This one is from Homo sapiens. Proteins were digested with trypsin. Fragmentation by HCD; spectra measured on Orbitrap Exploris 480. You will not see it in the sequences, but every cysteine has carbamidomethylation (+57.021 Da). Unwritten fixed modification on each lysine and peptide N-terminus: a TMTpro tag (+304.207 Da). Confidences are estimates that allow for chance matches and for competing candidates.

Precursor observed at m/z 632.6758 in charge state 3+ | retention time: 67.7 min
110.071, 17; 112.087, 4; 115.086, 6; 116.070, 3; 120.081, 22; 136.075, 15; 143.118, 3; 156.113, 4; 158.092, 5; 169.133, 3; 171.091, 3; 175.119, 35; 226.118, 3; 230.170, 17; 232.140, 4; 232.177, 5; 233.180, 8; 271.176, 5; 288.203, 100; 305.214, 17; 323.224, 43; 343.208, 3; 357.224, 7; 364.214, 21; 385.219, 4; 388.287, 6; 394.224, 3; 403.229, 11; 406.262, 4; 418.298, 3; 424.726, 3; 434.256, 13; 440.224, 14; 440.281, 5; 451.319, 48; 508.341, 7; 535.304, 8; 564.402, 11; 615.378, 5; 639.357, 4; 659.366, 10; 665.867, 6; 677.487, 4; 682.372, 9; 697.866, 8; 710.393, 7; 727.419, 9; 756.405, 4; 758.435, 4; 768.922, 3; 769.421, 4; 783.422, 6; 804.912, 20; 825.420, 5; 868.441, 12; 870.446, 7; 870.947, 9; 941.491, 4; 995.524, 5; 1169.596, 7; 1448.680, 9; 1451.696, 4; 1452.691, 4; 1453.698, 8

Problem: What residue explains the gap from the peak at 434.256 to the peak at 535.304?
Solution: gap=101.048; residue=threonine (T); residue mass=101.048

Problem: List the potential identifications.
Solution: ETFTTGLDAPRN[Deamidated]LR (prob. 99%)

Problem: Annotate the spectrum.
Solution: y(1) at 175.12, y(2) at 288.20, y(3) at 403.23, y(6) at 727.42, y(6) 2+ at 364.21, b(1) at 434.26, b(2) at 535.30, b(3) at 682.37, b(4) at 783.42, b(6) at 941.49, b(8) at 1169.60, b(12) 2+ at 804.91, y(1)-NH3 at 158.09, y(2)-NH3 at 271.18, y(3)-H2O at 385.22, y(5)-NH3 at 639.36, y(6)-NH3 at 710.39, y(7)-NH3 at 825.42, y(9)-NH3 at 995.52, a(1) at 406.26, DAPR internal at 440.22, imm R-NH3 at 112.09, imm F at 120.08, intact tag at 305.21

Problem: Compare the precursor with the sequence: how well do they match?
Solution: Expected m/z 632.6764; deviation -0.9 ppm.

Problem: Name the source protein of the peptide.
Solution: Tenascin (TNC, P24821), residues 887 to 900.

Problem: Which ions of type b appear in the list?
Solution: b1, b2, b3, b4, b6, b8 and b12.

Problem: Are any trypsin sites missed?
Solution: It contains 1, located after R11.